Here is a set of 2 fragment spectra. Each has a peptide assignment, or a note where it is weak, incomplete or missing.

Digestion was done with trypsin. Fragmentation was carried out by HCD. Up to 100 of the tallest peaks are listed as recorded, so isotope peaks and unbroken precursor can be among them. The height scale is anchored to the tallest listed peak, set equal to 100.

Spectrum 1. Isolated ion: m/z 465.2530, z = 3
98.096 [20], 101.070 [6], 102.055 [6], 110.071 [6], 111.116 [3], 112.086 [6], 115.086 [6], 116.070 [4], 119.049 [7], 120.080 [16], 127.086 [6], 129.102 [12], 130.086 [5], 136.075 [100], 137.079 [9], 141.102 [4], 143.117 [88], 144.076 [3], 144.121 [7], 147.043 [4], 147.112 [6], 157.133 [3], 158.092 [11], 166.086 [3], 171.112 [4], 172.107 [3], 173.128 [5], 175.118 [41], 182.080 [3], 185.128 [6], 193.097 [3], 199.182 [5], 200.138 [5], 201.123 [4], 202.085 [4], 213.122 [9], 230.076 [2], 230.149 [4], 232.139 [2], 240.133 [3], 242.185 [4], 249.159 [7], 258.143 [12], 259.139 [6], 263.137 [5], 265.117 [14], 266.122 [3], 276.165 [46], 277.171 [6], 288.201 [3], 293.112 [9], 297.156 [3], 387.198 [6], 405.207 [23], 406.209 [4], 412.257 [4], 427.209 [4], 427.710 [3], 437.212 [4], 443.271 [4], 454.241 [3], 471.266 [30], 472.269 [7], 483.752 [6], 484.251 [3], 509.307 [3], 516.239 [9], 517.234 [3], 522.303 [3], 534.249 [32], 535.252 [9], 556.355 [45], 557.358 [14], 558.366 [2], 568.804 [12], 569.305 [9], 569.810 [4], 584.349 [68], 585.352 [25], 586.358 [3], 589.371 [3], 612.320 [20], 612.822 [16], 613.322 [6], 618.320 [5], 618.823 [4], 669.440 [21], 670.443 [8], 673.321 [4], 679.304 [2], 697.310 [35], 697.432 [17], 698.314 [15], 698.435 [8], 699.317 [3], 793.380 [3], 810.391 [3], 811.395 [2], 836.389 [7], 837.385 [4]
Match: [+57.0215]-RISGLIYEETR [85%]
Molecular formula: C60H100N18O20
Theoretical neutral mass: 1392.7361 Da
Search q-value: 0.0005
Precursor neutral mass: 1392.737 Da
Assigned peaks: 175.118 -> y1+, 276.165 -> y2+, 405.207 -> y3+, 534.249 -> y4+, 697.310 -> y5+, 810.391 -> y6+, 471.266 -> b4+, 584.349 -> b5+, 697.432 -> b6+, 158.092 -> y1-NH3+, 259.139 -> y2-NH3+, 387.198 -> y3-H2O+, 516.239 -> y4-H2O+, 679.304 -> y5-H2O+, 454.241 -> b4-NH3+, 443.271 -> a4+, 556.355 -> a5+, 669.440 -> a6+, 143.117 -> internal GL-CO, 171.112 -> internal GL, 173.128 -> internal IS-CO, 201.123 -> internal IS, 240.133 -> internal ISG-H2O, 258.143 -> internal ISG, 265.117 -> internal YE-CO, 293.112 -> internal YE, 102.055 -> E immonium, 112.086 -> R-NH3 immonium, 136.075 -> Y immonium, 137.079 -> Y immonium isotope, 144.121 -> internal GL-CO isotope, 266.122 -> internal YE-CO isotope, 277.171 -> y2+ isotope, 406.209 -> y3+ isotope, 472.269 -> b4+ isotope, 535.252 -> y4+ isotope, 557.358 -> a5+ isotope, 558.366 -> a5+ 2nd isotope, 585.352 -> b5+ isotope, 586.358 -> b5+ 2nd isotope, 670.443 -> a6+ isotope, 698.314 -> y5+ isotope, 698.435 -> b6+ isotope, 699.317 -> y5+ 2nd isotope, 811.395 -> y6+ isotope

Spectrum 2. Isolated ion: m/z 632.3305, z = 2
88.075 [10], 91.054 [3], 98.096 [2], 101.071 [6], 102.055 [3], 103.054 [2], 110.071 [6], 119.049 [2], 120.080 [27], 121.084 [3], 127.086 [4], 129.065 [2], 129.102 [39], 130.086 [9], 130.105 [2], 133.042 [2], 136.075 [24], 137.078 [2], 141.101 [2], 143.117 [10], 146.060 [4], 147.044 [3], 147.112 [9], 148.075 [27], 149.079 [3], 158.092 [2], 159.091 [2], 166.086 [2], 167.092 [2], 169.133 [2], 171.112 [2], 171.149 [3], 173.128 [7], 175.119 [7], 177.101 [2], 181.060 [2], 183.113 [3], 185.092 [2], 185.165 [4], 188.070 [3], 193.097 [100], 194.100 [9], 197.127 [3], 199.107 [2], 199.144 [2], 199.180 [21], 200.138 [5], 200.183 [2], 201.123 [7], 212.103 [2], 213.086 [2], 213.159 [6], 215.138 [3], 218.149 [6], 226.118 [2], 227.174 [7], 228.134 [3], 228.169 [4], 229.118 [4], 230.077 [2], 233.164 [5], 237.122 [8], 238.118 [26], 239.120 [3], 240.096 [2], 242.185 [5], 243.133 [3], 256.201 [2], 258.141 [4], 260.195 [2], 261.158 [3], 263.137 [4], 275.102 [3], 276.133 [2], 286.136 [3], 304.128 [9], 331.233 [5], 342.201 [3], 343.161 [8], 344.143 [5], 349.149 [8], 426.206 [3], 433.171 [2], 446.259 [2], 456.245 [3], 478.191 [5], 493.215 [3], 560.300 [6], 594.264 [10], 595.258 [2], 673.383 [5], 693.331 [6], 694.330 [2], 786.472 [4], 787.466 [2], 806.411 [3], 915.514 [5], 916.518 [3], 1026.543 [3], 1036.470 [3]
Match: [+57.0215]-YQELINDIAK [75%]
Precursor neutral mass: 1262.646 Da
Assigned peaks: 147.112 -> y1+, 218.149 -> y2+, 331.233 -> y3+, 446.259 -> y4+, 560.300 -> y5+, 673.383 -> y6+, 786.472 -> y7+, 915.514 -> y8+, 349.149 -> b2+, 478.191 -> b3+, 129.102 -> y1-H2O+, 130.086 -> y1-NH3+, 200.138 -> y2-H2O+, 201.123 -> y2-NH3+, 1026.543 -> y9-NH3+, 193.097 -> a1+, 343.161 -> internal IND, 456.245 -> internal LIND, 101.071 -> Q immonium, 102.055 -> E immonium, 136.075 -> Y immonium, 130.105 -> y1-H2O+ isotope, 137.078 -> Y immonium isotope, 194.100 -> a1+ isotope, 916.518 -> y8+ isotope